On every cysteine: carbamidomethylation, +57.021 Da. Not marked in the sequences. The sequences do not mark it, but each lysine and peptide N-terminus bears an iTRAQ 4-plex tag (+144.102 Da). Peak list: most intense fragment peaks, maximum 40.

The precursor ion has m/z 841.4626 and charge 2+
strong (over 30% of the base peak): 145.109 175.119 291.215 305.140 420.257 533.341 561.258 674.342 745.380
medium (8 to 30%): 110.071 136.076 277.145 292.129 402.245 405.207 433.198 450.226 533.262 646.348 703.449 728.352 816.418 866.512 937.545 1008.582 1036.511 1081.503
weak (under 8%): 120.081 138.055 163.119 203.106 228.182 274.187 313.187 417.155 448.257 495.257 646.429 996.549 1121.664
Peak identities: 136.076 [imm. Y]; 145.109 [tag ion]; 274.187 [y1-NH3]; 277.145 [a1]; 291.215 [y1]; 292.129 [int AYG]; 305.140 [b1]; 313.187 [int QLA]; 402.245 [y2-H2O]; 405.207 [a2]; 420.257 [y2]; 433.198 [b2]; 533.262 [a3]; 533.341 [y3]; 561.258 [b3]; 646.348 [a4]; 646.429 [y4]; 674.342 [b4]; 703.449 [y5]; 728.352 [b5-NH3]; 745.380 [b5]; 816.418 [b6]; 866.512 [y6]; 937.545 [y7]; 1008.582 [y8]; 1036.511 [b8]; 1121.664 [y9]
Best match: CQQLAAYGILEK (99%)
PTMs: only the fixed ones
Mass error: -0.4 ppm
Intensity explained: 85%
Cleavages seen: 11 of 11
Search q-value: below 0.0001
Protein: COP9 signalosome complex subunit 4 (Cops4, O88544)
Protein positions: 255-266
Species: Mus musculus
Order taken from the database: none

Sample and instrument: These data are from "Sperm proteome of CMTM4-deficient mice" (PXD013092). The sample material stems from Mus musculus. Sample details: material: sperm; itraq mix: Cmtm4 knockout and wild type. The digestion used trypsin. MS/MS acquired on Q Exactive.